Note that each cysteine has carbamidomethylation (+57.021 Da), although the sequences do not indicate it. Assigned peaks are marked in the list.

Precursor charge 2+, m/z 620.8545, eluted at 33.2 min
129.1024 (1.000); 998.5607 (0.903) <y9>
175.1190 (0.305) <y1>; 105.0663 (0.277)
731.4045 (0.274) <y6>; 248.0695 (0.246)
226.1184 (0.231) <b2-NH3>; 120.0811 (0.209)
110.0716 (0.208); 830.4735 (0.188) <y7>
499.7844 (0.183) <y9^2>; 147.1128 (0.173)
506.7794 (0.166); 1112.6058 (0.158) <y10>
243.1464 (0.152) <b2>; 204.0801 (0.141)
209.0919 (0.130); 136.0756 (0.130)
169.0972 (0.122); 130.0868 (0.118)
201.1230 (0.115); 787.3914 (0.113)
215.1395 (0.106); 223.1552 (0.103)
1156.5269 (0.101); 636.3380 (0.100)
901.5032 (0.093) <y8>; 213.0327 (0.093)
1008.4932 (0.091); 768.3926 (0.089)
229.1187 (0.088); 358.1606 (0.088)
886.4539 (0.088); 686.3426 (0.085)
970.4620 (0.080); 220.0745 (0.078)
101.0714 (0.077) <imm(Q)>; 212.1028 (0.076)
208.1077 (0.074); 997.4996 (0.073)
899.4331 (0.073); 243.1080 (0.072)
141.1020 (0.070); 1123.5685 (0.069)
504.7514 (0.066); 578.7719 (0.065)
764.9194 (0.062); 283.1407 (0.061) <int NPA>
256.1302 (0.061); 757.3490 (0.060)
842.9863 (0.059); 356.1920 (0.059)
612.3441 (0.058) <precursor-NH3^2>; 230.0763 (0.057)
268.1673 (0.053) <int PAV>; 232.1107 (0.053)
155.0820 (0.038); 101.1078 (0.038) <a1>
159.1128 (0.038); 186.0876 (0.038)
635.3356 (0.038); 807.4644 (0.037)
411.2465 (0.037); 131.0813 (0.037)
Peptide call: KNPAVTQLVDR
Posterior probability: 99%
Could also be: nothing close
Modifications: none; Calculated monoisotopic mass: 1239.6935 Da; Matched intensity: 33%; Backbone bonds with an ion: 6 of 10; Order taken from the database: T6-D10

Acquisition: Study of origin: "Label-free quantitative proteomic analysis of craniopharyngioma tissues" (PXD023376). Species: Homo sapiens. Sample details: material: tumor tissue; clinical group: adamantinomatous craniopharyngioma. Digestion of the proteins employed trypsin. Instrument and fragmentation method: Q Exactive Plus, HCD.